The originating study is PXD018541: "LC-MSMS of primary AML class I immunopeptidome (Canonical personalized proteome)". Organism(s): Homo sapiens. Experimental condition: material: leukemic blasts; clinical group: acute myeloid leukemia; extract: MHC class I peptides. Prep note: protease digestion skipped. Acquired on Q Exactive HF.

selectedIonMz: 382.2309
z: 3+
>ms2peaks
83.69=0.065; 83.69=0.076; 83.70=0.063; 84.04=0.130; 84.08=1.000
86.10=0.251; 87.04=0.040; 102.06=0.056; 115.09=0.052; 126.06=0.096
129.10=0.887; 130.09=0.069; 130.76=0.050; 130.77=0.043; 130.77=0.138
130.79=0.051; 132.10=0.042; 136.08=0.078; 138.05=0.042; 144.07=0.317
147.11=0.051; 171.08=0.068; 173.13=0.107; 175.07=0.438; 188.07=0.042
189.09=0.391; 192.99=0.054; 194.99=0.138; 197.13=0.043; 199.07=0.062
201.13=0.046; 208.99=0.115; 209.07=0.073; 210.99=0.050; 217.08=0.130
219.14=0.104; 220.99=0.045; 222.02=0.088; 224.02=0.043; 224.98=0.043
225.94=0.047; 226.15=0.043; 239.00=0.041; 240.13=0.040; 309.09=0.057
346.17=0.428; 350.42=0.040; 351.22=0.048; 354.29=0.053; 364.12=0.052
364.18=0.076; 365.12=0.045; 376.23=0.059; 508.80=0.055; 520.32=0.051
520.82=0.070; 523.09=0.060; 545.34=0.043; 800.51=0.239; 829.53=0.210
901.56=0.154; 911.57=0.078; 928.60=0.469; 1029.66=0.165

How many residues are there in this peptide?
9 amino acid residues.

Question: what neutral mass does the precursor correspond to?
Neutral mass = 3 × (m/z − 1.00728) = 1143.671 Da.

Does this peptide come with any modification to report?
None.

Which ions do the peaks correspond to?
y1 = 147.11; y4 = 545.34; y5^2+ = 351.22; y6 = 829.53; y7 = 928.60; y8 = 1029.66; b2 = 217.08; y1-18 = 129.10; y1-17 = 130.09; y7-17 = 911.57; b2-18 = 199.07; a2 = 189.09; precursor-18^3+ = 376.23; E-18 immonium = 84.04; K-17 immonium = 84.08; L/I immonium = 86.10; E immonium = 102.06

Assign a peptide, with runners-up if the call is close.
DTVKRLREK
Estimated confidence: very strong, 99%

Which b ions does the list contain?
b2.